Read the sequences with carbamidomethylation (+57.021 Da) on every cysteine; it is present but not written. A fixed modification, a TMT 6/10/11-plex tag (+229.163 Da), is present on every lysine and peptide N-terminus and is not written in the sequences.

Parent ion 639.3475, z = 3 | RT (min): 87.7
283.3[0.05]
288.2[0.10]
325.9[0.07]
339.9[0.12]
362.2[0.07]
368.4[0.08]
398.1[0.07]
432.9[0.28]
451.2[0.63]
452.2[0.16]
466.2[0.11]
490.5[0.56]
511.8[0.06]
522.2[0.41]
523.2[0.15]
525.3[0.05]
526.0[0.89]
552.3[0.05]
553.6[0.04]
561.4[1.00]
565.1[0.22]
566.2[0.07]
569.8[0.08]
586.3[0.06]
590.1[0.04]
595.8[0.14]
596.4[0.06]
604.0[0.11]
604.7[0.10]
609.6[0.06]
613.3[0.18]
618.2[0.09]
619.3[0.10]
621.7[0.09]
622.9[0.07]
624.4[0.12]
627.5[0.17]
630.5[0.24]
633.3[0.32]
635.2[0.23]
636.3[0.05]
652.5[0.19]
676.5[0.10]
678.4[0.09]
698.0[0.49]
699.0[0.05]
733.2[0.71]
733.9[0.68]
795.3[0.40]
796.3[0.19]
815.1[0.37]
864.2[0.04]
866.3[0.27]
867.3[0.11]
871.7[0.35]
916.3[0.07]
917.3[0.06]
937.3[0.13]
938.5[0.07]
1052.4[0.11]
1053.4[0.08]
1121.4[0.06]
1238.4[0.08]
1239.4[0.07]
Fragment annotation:
y(2) +IR: 288.2
y(3) +Y: 451.2
y(4) +A: 522.2
y(5) +I: 635.2
y(6) +C: 795.3
y(6)²⁺: 398.1
y(7) +A: 866.3
y(8) +A: 937.3
y(9) +D: 1052.4
y(11) +GE: 1238.4
y(12)²⁺ +I: 676.5
b(2) +VH: 466.2
b(3) +V: 565.1
b(3)²⁺: 283.3
b(4) +I: 678.4
b(4)²⁺: 339.9
b(5)²⁺ +G: 368.4
b(7)²⁺ +ED: 490.5
b(8)²⁺ +A: 526.0
b(9) +A: 1121.4
b(9)²⁺: 561.4
b(11)²⁺ +CI: 698.0
b(12)²⁺ +A: 733.2
b(13)²⁺ +Y: 815.1
b(14)²⁺ +I: 871.7
y(5)-NH3: 618.2
b(9)-H2O²⁺: 552.3
prec-H2O³⁺: 633.3
y(3) iso1: 452.2
y(4) iso1: 523.2
b(3) iso1: 566.2
y(5) iso1: 636.3
y(6) iso1: 796.3
y(7) iso1: 867.3
y(8) iso1: 938.5
y(9) iso1: 1053.4
y(11) iso1: 1239.4
Suggested sequence: VHVIGEDAACIAYIR (very strong)
Elemental formula: C82[13C]4H139N22[15N]O24S | Calculated monoisotopic mass: 1915.0189 Da | Mass error: +0.9 ppm | Explained intensity: 73% | Backbone bonds with an ion: 13 of 14 | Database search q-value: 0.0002 | Specificity: one end was not made by the enzyme | Order taken from the database: V1-H2

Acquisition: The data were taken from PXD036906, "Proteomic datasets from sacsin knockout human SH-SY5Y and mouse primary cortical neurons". The sample material stems from Mus musculus. The enzyme used for digestion was trypsin. Ions fragmented via CID. Fragments were measured at unit resolution, so match them within 0.5 m/z.